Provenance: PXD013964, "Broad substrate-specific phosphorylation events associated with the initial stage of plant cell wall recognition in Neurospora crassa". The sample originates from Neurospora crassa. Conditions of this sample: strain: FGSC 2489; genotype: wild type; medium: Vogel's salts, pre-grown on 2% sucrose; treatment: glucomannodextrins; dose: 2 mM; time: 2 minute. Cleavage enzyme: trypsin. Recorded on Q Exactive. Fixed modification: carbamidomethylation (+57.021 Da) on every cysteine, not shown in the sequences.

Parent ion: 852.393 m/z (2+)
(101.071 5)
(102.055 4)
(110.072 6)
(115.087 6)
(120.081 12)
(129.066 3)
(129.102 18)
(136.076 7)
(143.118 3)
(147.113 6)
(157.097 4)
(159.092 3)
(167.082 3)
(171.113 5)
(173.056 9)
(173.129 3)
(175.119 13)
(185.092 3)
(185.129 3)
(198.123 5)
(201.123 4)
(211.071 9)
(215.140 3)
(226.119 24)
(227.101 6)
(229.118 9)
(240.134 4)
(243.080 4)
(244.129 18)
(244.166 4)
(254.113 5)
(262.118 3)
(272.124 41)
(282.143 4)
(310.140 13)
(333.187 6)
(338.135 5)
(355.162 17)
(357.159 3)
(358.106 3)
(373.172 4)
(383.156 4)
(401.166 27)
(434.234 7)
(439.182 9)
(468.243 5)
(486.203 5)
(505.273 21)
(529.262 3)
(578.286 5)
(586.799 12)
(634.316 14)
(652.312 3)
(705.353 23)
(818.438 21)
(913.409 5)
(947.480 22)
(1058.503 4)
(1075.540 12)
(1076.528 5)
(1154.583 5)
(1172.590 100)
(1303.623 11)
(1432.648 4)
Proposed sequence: DGVEMPQELAEATSAR (0.90)
PTMs: none
Intensity explained: 78%
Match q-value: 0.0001
From protein: Phosphoribosylaminoimidazole-succinocarboxamide synthase (ad-3A, Q1K910)
Residues: 272-287
Order not fixed by the main ion series: D1-G2, S14-A15
Fragment assignments: 1172.590 y_11, 272.124 b_3, 401.166 b_4, 226.119 int PQ, 705.353 y_7, 947.480 y_9, 818.438 y_8, 505.273 y_5, 244.129 a_3, 129.102 int GV-CO, 355.162 int PQE, 634.316 y_6, 175.119 y_1, 586.799 y_11++, 1075.540 y_10, 1303.623 y_12, 229.118 int VE, 173.056 b_2, 434.234 y_4, 333.187 y_3, 578.286 y_11-NH3++, 1154.583 y_11-H2O, 468.243 int PQEL, 101.071 Imm-Q, 198.123 int PQ-CO, 254.113 b_3-H2O, 486.203 int EMPQ, 102.055 Imm-E, 157.097 int GV, 201.123 int VE-CO, 373.172 a_4, 383.156 b_4-H2O, 1058.503 y_10-NH3, 529.262 y_10-H2O++, 652.312 y_12++, 357.159 int MPQ, 185.129 int LA